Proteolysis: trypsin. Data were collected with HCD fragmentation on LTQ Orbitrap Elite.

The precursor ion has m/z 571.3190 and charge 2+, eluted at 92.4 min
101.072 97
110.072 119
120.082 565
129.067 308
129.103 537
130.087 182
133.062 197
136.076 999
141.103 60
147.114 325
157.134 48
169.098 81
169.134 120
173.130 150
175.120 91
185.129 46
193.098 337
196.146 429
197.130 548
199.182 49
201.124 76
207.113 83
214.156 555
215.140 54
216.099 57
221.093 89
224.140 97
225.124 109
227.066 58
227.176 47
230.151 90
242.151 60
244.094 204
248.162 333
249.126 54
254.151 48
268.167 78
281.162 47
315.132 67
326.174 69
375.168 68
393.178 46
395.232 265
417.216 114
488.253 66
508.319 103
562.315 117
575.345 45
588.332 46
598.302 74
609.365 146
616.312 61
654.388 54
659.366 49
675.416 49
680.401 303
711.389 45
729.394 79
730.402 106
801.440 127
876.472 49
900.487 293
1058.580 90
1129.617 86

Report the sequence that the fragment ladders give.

The uncharged mass of the precursor at m/z 571.3190 (2+) is 1140.623 Da.

The y series is read from the C-terminus and starts from water plus a proton (19.018):
y1 147.114: +128.096 = K
y2 248.162: +101.048 = T
y3 395.232: +147.070 = F
y4 508.319: +113.087 = L/I
y5 609.365: +101.046 = T
y6 680.401: +71.036 = A
y8 900.487: +220.086 = a gap that could be G + Y
From: last y ion; to: whole peptide (MH+); difference: 241.14 = a gap that could be L/I + Q

The steps fix [gap 241.14][gap 220.086]ATLFTK, where a mass stands for residues that they leave open. L = Leu or Ile.

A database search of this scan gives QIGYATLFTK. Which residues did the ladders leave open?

- QI: calculated 241.143, observed 241.14
- GY: calculated 220.085, observed 220.086
Peptide mass: 1140.618 Da (calculated).

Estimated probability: 99%
Peak labels:
101.072,a1+
120.082,imm. F
129.103,y1-H2O+
130.087,y1-NH3+
136.076,imm. Y
147.114,y1+
193.098,int GY-CO
197.130,int TL-H2O
214.156,a2+
215.140,int TL
221.093,int GY
224.140,b2-H2O+
225.124,b2-NH3+
230.151,y2-H2O+
242.151,b2+
248.162,y2+
249.126,int FT
281.162,b3-H2O+
393.178,int GYAT
395.232,y3+
508.319,y4+
562.315,p-H2O++
609.365,y5+
616.312,b6-H2O+
680.401,y6+
729.394,b7-H2O+
876.472,b8-H2O+
900.487,y8+
Probable co-eluting peptide: DQAASIAGSIAAAHYIR/3 at m/z 572.30, with y1+ 175.120, b2+ 244.094, b3+ 315.132, y4+ 588.332, y5+ 659.366, y6+ 730.402, y7+ 801.440, y10+ 1058.580, y11+ 1129.617